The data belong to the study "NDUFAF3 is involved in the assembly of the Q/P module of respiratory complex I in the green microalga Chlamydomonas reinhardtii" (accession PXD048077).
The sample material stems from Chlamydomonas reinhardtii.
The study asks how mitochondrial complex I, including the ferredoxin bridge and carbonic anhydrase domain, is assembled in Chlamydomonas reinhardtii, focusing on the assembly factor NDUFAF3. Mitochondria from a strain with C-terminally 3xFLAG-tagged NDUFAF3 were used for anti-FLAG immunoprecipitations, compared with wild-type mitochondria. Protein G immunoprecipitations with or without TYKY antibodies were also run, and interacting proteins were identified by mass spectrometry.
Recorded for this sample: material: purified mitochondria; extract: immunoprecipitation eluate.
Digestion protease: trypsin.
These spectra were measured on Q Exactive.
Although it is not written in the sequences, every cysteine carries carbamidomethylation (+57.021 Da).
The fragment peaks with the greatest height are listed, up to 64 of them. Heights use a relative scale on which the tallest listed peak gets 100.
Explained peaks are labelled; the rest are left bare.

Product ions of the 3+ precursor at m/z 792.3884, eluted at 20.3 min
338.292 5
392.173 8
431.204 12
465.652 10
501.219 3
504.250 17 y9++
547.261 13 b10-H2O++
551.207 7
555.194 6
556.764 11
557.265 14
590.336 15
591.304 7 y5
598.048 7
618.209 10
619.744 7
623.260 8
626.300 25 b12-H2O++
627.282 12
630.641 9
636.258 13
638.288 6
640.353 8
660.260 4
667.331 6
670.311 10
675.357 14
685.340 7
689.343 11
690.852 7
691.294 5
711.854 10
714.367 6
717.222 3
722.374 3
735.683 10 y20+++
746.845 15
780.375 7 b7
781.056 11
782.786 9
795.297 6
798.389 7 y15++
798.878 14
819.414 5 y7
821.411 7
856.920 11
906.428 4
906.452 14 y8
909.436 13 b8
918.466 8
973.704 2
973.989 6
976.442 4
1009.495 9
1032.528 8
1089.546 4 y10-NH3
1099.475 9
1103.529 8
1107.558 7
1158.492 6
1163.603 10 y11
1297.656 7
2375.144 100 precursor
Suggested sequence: AVCVVHNETTTGVTSDIAGCRK 0.90
Elemental formula: C96H163N31O35S2 | Mass error: +2.7 ppm | Backbone bonds with an ion: 8 of 21 | Taxon: Chlamydomonas reinhardtii | Order not fixed by the main ion series: A1-V2, C3-N7, G12-V13, D16-I17, A18-K22